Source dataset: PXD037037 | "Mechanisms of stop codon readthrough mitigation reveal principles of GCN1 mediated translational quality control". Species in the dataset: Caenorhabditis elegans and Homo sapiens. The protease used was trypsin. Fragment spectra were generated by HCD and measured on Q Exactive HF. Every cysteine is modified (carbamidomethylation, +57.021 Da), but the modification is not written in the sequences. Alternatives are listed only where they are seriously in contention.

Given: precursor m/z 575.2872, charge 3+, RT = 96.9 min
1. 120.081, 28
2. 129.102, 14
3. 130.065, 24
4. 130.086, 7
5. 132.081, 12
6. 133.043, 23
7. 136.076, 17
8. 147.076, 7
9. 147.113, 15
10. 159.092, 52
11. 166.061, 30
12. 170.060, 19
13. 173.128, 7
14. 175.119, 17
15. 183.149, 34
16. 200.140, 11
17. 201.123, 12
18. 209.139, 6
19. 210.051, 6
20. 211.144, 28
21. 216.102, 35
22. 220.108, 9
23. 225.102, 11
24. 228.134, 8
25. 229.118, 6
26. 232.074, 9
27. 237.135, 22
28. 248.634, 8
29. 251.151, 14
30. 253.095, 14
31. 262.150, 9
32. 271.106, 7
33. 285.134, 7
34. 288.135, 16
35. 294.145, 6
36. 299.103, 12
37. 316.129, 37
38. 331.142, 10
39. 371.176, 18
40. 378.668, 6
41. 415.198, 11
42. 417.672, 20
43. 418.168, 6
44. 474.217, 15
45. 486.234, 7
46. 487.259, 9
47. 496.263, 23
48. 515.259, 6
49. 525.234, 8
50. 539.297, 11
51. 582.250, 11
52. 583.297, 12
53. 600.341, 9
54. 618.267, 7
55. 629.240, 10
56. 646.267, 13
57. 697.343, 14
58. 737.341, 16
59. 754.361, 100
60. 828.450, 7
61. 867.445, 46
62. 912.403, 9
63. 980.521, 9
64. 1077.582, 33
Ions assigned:
175.119,y1 +R
262.150,y2 +S
496.263,y4 +PH
248.634,y4^2+
583.297,y5 +S
697.343,y6 +N
754.361,y7 +G
867.445,y8 +I
980.521,y9 +L
1077.582,y10 +P
539.297,y10^2+
316.129,b2 +WE
415.198,b3 +V
486.234,b4 +A
646.267,b5 +C
737.341,y7-17
288.135,a2
618.267,a5
183.149,internal-PL-28
201.123,internal-EV-28
211.144,internal-PL
229.118,internal-EV
232.074,internal-AC
331.142,internal-VAC
371.176,internal-CPL
133.043,imm C(cam)
159.092,imm W
Suggested sequence: WEVACPLIGNSPHSR selected as M+1, 90%
Mods: only the fixed ones
Chemical formula: C75H115N23O22S
Share of listed intensity explained: 55%